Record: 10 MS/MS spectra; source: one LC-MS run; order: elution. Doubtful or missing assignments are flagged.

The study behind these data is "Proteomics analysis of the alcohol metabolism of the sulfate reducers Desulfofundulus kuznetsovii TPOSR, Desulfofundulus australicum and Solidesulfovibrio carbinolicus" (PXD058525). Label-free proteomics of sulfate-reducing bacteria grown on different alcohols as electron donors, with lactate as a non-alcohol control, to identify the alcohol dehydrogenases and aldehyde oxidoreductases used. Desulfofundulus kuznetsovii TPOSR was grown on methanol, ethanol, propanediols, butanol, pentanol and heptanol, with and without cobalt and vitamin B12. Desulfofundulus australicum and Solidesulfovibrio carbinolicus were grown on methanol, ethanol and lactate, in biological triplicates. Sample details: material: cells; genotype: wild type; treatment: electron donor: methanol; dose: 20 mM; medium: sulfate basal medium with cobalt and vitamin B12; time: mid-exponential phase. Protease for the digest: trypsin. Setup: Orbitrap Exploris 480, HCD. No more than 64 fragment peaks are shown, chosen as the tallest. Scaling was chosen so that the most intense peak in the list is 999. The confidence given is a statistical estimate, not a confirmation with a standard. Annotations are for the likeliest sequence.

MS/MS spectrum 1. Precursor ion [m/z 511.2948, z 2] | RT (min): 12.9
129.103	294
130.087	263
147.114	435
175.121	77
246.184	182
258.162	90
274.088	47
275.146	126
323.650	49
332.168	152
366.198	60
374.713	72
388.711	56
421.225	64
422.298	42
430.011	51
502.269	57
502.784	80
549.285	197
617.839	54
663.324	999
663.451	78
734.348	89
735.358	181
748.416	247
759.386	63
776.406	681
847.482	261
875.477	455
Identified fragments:
y1 +K	147.114
y2 +V	246.184
b2 +RT	258.162
b3 +Y	421.225
b4 +Q	549.285
b4 2+	275.146
b5 +N	663.324
b5 2+	332.168
b6 +L	776.406
b6 2+	388.711
b7 +V	875.477
y1-H2O	129.103
y1-NH3	130.087
y7-H2O	847.482
b5-NH3 2+	323.650
b6-NH3	759.386
a6	748.416
p-NH3 2+	502.784
Call: RTYQNLVK
Posterior probability: 0.85
Bond coverage: 6 of 7

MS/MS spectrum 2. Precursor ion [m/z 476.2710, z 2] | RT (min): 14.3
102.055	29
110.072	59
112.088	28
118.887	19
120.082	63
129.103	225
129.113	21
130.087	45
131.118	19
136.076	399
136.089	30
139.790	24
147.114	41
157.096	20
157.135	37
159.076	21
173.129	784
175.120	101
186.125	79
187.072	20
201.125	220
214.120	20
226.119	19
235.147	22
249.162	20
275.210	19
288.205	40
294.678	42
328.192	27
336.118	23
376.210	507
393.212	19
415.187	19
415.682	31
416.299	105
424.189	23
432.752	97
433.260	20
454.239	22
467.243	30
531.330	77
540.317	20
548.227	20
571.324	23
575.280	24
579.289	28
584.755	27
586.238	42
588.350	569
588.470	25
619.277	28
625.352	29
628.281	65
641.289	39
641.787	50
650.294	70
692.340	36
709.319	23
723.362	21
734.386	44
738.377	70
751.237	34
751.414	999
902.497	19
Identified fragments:
y1 +R	175.120
y2 +I	288.205
y3 +K	416.299
y4 +D	531.330
y5 +G	588.350
y5 2+	294.678
y6 +Y	751.414
y6 2+	376.210
y7 2+ +L	432.752
b2 +SL	201.125
y5-NH3	571.324
y6-NH3	734.386
a2	173.129
YGD internal	336.118
immonium R-NH3	112.088
immonium R	129.113
immonium Y	136.076
Call: SLYGDKIR
Posterior probability: 0.99
Bond coverage: 7 of 7

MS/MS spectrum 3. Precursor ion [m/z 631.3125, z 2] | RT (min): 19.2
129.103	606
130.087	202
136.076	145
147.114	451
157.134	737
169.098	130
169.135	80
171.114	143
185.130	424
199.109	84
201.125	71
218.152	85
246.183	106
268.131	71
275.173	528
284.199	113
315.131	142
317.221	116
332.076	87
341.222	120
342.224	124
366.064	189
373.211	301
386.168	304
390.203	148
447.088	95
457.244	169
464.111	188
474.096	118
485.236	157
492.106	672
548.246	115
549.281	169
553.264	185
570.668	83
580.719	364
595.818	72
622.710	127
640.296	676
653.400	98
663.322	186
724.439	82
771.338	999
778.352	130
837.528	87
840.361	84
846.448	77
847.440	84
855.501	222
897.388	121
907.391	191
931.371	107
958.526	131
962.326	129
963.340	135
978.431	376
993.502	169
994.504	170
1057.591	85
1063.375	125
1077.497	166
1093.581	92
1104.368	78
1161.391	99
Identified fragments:
y4	549.281
y5 +N	663.322
y6 +D	778.352
y7 +E	907.391
y8 +A	978.431
y9 +V	1077.497
b2 +AL	185.130
b3 +V	284.199
a2	157.134
immonium Y	136.076
Call: ALVAEDNPYNR
Posterior probability: 0.95
Bond coverage: 6 of 10

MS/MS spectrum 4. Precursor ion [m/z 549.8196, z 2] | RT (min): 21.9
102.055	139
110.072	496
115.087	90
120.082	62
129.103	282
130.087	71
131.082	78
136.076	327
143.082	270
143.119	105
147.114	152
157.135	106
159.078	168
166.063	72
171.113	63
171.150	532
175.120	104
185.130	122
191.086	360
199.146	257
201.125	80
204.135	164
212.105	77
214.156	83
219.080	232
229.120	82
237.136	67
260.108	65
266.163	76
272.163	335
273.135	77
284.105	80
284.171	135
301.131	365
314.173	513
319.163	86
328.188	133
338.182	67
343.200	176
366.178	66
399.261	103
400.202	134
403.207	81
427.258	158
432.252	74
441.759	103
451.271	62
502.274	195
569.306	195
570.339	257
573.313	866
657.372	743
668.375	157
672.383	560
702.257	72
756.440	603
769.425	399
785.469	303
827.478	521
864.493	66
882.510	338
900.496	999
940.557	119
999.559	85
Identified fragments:
y1 +R	175.120
y3 +NN	403.207
y4 +V	502.274
y5 +A	573.313
y6 +V	672.383
y7 +L	785.469
y8 +D	900.496
y9 +V	999.559
b2 +VV	199.146
b3 +D	314.173
b4 +L	427.258
a2	171.150
a4	399.261
VDL internal	328.188
Call: VVDLVAVNNR
Posterior probability: 0.99
Bond coverage: 8 of 9
Probably mixed in: SMLTVHIDGK (2+, m/z 550.80): y1 147.114, y2 204.135, b2 219.080, y3 319.163, y5 569.306, y6 668.375, y7 769.425, y8 882.510

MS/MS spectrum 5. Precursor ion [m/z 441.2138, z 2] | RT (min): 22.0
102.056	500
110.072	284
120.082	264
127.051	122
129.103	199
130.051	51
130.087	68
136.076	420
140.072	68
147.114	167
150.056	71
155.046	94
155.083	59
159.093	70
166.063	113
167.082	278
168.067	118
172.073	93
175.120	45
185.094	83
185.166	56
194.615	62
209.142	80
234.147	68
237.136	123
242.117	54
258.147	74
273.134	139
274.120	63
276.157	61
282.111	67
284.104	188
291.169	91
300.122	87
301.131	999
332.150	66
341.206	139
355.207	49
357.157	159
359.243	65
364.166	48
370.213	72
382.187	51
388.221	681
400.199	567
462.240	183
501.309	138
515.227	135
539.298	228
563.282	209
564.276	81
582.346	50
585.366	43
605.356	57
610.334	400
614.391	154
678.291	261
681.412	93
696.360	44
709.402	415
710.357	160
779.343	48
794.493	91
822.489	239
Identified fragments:
y1 +K	147.114
y2 +E	276.157
y3 +W	462.240
y4 +T	563.282
y5 +F	710.357
b2 +GN	172.073
y1-H2O	129.103
y1-NH3	130.087
y2-H2O	258.147
b2-NH3	155.046
b3-H2O	301.131
immonium E	102.056
immonium F	120.082
immonium W	159.093
Call: GNFTWEK
Posterior probability: 0.85
Bond coverage: 5 of 6

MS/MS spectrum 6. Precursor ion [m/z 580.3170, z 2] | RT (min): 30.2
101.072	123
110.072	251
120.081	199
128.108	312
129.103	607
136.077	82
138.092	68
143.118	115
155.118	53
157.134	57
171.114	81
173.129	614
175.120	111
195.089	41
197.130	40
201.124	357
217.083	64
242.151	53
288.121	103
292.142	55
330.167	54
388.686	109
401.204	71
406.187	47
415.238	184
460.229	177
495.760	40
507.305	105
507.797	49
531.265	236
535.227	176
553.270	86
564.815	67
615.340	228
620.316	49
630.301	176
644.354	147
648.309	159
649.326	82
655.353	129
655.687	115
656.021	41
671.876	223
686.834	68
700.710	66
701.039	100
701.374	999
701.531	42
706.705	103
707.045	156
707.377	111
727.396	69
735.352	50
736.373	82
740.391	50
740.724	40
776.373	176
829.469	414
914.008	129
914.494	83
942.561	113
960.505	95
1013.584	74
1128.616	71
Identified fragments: none made
Call: no peptide assigned
Seems to contain ions of: VTPGHGGEIQLTDALKGLAGNNR (4+, m/z 580.32): y1 175.120, b2 201.124, y4 460.229, y5 531.265, y7 701.374, y8 829.469, y10 1013.584, y11 1128.616

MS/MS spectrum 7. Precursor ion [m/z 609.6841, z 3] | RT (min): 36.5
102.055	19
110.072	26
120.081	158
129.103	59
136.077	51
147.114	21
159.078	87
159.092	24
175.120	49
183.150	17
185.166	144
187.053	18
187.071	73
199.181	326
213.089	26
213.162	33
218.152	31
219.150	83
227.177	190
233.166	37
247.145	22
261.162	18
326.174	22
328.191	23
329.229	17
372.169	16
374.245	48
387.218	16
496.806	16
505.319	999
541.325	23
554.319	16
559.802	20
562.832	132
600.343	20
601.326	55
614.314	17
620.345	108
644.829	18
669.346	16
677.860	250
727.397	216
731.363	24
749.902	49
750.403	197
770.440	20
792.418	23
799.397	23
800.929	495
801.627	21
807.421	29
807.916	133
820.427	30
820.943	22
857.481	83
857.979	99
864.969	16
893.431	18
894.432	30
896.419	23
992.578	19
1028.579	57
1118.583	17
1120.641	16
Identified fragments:
y1 +R	175.120
y9 2+	505.319
y10 2+ +D	562.832
y11 2+ +D	620.345
y12 2+ +D	677.860
y13 2+ +V	727.397
y14 2+ +F	800.929
b2 +IL	227.177
b3 +F	374.245
y5-NH3	541.325
y9-NH3 2+	496.806
y10-NH3 2+	554.319
y12-NH3 2+	669.346
y14-NH3 2+	792.418
a2	199.181
DP internal	213.089
FV-CO internal	219.150
LF-CO internal	233.166
FV internal	247.145
LF internal	261.162
immonium F	120.081
Call: ILFVDDDPQLLGGLRR
Posterior probability: 0.90
Bond coverage: 7 of 15

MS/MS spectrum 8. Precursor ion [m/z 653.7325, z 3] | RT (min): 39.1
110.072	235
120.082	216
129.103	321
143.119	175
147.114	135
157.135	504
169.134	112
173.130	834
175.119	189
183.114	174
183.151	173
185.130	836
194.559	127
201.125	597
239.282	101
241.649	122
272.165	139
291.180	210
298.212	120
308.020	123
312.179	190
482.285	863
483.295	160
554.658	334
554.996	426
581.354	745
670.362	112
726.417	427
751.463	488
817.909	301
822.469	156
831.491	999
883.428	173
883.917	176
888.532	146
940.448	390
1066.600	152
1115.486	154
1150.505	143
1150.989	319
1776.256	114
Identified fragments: none made
Call: none found

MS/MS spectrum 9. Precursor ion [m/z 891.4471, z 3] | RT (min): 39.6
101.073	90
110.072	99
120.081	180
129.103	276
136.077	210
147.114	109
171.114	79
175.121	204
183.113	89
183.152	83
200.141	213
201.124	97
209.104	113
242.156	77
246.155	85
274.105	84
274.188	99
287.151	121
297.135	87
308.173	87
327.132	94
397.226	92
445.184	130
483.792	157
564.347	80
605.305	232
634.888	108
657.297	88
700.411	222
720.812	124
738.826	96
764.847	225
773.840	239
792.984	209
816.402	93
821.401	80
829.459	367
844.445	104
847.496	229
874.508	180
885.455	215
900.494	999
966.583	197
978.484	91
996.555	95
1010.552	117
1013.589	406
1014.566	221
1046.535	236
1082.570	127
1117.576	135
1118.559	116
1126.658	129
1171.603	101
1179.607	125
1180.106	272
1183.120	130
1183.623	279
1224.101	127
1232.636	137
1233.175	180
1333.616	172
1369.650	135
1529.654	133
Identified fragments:
y1 +R	175.121
y2 +V	274.188
y6	700.411
y7 +E	829.459
y8 +A	900.494
y9 +L	1013.589
y10 +L	1126.658
y21 2+	1179.607
b13 2+	773.840
y9-NH3	996.555
b2-H2O	297.135
b3-NH3	445.184
b10-H2O 2+	657.297
b13-NH3	1529.654
b13-H2O 2+	764.847
a1	101.073
a2	287.151
p-H2O 3+	885.455
immonium F	120.081
y21 2+ 13C	1180.106
Call: QWFAWRDPEDSGALLAENQAIVR
Posterior probability: 0.90
Bond coverage: 8 of 22

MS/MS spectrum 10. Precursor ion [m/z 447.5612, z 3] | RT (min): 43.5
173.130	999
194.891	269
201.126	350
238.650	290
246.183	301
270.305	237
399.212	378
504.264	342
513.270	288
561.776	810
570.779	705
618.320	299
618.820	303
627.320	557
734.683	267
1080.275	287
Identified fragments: none made
Call: none found